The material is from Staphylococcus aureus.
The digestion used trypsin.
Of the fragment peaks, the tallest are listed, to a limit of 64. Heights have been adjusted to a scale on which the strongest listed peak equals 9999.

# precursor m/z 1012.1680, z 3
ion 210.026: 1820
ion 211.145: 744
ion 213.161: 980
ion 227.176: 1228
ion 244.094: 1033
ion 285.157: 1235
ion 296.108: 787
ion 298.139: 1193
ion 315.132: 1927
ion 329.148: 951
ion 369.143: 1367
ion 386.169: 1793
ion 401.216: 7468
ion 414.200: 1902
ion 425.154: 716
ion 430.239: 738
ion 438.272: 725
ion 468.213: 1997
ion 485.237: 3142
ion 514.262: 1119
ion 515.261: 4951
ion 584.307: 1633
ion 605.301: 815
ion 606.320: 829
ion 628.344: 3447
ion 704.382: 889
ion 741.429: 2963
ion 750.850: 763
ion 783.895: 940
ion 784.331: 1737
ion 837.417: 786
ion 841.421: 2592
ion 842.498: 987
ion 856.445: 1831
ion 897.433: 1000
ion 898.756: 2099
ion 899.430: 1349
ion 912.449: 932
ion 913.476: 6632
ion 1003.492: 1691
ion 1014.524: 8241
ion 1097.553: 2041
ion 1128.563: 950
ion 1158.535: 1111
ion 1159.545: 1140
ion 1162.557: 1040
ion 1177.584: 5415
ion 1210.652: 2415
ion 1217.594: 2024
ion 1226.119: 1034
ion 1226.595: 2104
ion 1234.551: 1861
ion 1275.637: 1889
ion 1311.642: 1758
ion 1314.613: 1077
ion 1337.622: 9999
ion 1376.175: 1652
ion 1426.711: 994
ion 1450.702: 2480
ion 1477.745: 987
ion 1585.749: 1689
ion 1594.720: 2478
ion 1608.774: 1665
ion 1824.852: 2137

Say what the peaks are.
  401.22 y3
  515.26 y4
  628.34 y5
  741.43 y6
  856.45 y7
  913.48 y8
  1014.52 y9
  1177.58 y10
  1337.62 y11
  1450.70 y12
  1608.77 y14
  1824.85 y16
  1275.64 y23(2+)
  285.16 b3
  414.20 b4
  485.24 b5
  584.31 b6
  912.45 b9
  1097.55 b11
  1210.65 b12
  1426.71 b14
  1217.59 y22-NH3(2+)
  468.21 b5-NH3
  783.90 b16-H2O(2+)
  227.18 internal IL
  244.09 internal NE
  315.13 internal ANE
  329.15 internal QEA
  386.17 internal ANEA
  425.15 internal C(cam)YT
  438.27 internal ILNP

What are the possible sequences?
VANEAVQEAGKISEGTIC(cam)YTGDILNPER
Certainty: 0.99

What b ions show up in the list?
b3, b4, b5, b6, b9, b11, b12 and b14.

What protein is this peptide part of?
Pyruvate carboxylase (pycA, A0A0H3JRU9), residues 658 to 685.

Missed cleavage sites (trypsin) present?
1 left uncut: after K11.

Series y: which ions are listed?
y3, y4, y5, y6, y7, y8, y9, y10, y11, y12, y14, y16 and y23.